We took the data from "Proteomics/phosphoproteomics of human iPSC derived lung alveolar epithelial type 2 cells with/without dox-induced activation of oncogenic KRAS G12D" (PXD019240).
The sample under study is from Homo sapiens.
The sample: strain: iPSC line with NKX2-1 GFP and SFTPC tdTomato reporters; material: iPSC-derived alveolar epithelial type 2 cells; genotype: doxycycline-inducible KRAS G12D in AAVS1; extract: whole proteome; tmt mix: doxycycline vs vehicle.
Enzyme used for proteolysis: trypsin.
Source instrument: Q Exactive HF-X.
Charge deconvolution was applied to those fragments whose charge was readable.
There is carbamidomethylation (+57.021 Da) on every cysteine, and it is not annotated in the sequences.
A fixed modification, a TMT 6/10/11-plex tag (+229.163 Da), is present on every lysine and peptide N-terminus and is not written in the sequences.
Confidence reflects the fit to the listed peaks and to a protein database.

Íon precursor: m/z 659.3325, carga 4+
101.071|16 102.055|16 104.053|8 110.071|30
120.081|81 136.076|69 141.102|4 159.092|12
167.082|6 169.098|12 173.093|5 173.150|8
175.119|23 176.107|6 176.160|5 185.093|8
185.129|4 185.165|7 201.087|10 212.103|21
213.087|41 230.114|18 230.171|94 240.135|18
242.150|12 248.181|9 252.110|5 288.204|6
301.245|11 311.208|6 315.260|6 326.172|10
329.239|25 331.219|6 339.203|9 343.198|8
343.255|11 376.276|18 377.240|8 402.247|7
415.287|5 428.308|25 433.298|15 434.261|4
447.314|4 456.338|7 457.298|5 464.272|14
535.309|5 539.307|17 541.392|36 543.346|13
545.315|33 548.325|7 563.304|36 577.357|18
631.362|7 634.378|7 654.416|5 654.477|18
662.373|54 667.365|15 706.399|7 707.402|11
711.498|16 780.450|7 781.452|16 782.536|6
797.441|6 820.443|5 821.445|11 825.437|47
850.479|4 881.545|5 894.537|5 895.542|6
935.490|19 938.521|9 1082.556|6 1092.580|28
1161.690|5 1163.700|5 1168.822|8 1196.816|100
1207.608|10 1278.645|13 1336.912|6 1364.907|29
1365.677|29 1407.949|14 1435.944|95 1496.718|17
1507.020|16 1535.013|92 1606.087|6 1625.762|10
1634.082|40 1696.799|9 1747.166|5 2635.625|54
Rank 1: GFEVYLAEMSADNQTCGKR
Probability correct: 0.98
PTMs: only the fixed ones
Chemical formula: C107[13C]8H182N28[15N]2O36S2
Mass error: +1.0 ppm
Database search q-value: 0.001
From protein: YLP motif-containing protein 1 (YLPM1, P49750)
Order not shown by the fragments: G1-F2, N13-Q14, T15-K18
Ion assignments: 101.071 imm. Q, 102.055 imm. E, 104.053 imm. M, 120.081 imm. F, 136.076 imm. Y, 175.119 y1, 230.171 tag ion, 434.261 b2, 535.309 a3, 563.304 b3, 634.378 a4, 662.373 b4, 797.441 a5, 825.437 b5, 850.479 y5, 938.521 b6, 1092.580 y7, 1207.608 y8, 1278.645 y9, 1365.677 y10, 1496.718 y11, 1625.762 y12, 1696.799 y13